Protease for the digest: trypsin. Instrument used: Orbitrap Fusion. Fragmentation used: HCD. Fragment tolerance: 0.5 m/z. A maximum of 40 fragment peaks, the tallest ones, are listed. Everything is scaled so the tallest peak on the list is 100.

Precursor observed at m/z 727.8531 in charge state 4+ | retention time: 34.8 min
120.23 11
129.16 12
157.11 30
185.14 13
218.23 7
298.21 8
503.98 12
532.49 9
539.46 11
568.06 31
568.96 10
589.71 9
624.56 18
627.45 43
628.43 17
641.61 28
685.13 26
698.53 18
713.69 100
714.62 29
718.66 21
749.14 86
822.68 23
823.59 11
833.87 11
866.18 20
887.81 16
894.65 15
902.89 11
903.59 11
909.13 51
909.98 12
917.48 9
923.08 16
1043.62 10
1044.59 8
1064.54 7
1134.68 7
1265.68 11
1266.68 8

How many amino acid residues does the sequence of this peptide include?
It has 30 residues.

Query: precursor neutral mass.
Using (m/z − 1.00728) × 4, the mass is 2907.383 Da.

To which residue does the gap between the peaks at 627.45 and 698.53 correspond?
The spacing of 71.08 matches alanine (A), whose residue mass is 71.04.

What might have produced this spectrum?
AIEM[Oxidation]ERGNFGGSFAGSFGGAGGHAPGVARK
How sure: secure

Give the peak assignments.
713.69 y16^2, 749.14 y17^2, 909.13 y28^3, 627.45 y6, 568.06 y13^2, 157.11 a2, 641.61 y14^2, 685.13 y15^2, 822.68 y18^2, 866.18 y19^2, 698.53 y7, 628.43 y6+i, 887.81 b17^2, 923.08 y21^2, 894.65 y20^2, 185.14 b2, 129.16 y1-H2O, 120.23 Imm-F, 1265.68 b12, 539.46 y12^2, 589.71 b11^2, 917.48 b8, 1266.68 b12+i, 1134.68 y13, 1064.54 b9

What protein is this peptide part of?
Heterogeneous nuclear ribonucleoprotein M (HNRNPM, P52272), residues 622 to 651.

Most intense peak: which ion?
The peak at m/z 713.69 is y16^2: the last 16 residues (GSFGGAGGHAPGVARK), charge 2+.